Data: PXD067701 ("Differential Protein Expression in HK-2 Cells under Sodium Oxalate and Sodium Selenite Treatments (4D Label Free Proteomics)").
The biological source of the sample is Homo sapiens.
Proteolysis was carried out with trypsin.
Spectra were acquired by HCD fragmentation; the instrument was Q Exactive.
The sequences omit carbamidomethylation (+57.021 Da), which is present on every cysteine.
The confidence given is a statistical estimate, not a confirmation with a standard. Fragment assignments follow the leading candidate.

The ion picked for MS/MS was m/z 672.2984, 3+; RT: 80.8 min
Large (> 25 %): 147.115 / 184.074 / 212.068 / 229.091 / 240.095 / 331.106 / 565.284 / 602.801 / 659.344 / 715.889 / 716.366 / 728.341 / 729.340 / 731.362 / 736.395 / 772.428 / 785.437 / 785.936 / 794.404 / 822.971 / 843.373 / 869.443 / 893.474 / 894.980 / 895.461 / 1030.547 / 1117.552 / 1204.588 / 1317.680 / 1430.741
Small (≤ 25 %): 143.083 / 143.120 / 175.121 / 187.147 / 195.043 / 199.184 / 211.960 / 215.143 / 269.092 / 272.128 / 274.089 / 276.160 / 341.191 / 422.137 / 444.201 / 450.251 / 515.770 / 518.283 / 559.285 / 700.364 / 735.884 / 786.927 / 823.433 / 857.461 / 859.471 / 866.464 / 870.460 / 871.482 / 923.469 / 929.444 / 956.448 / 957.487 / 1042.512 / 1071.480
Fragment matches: y1 at 175.121; y3 at 450.251; y4 at 565.284; y5 at 728.341; y6 at 843.373; y7 at 956.448; y8 at 1071.480; b2 at 143.083; b3 at 272.128
Peptide: AAEMYGSSFDLDYDFQR (confidence 0.90)
Modifications: none
Molecular formula: C89H123N21O31S
Calculated mass: 2013.8415 Da
Intensity explained: 13%
Bonds covered: 9 of 16
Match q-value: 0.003
From protein: Isoform C1 of Heterogeneous nuclear ribonucleoproteins C1/C2 (HNRNPC, P07910-2)
Protein's organism: Homo sapiens
Neutral mass: 2013.873 Da